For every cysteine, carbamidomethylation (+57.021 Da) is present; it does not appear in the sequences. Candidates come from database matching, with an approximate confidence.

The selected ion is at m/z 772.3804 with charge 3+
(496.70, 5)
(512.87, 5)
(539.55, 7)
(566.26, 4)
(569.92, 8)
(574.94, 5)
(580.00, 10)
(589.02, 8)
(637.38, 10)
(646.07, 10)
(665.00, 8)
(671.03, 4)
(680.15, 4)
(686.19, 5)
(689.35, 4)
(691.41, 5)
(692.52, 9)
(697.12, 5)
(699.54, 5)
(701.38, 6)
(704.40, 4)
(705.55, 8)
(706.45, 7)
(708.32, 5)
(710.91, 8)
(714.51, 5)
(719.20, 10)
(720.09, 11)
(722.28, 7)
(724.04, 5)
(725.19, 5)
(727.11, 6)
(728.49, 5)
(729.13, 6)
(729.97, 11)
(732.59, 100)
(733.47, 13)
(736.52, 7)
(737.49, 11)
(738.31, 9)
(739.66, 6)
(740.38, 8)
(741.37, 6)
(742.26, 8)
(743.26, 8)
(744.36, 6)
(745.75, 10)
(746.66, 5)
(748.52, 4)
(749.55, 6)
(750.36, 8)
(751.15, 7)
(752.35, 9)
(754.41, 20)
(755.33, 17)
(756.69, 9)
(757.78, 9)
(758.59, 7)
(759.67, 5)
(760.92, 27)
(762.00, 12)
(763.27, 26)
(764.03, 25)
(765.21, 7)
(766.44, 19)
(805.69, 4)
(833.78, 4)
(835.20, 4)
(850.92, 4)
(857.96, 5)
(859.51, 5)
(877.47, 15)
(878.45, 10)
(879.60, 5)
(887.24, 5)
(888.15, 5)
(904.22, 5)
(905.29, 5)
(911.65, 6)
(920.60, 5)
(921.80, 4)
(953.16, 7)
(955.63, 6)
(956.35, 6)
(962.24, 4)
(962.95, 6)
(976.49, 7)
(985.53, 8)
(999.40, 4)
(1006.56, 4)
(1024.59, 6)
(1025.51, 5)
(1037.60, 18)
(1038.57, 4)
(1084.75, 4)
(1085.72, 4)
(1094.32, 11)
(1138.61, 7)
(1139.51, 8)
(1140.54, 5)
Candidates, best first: {"KLYHSEAFTVN(deam)FGDTEEAKK": "tentative", "KLYHSEAFTVNFGDTEEAKK via the M+1 peak": "speculative"}
The extra dalton could be deamidation or an isotope peak.
Protein: Alpha-1-antitrypsin (SERPINA1, P01009); Position in protein: 160-179; Neutral mass: 2314.119 Da
Assignments for the leading candidate: {"766.44": "p-18(3+)", "1037.60": "y18(2+)", "877.47": "y8", "720.09": "b12(2+)", "1094.32": "y19(2+)", "729.97": "y19(3+)", "580.00": "b10-18(2+)", "878.45": "y8 13C", "710.91": "b12-18(2+)", "705.55": "y6", "1139.51": "y10", "1024.59": "y9", "1140.54": "y10 13C"}

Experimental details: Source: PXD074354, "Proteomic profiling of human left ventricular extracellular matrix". Material from Homo sapiens was analysed. The sample: material: decellularized left ventricular extracellular matrix (pooled). Digested with trypsin. Which instrument and fragmentation? LTQ Orbitrap and CID. Low-resolution MS/MS; allow 0.5 m/z on fragment masses.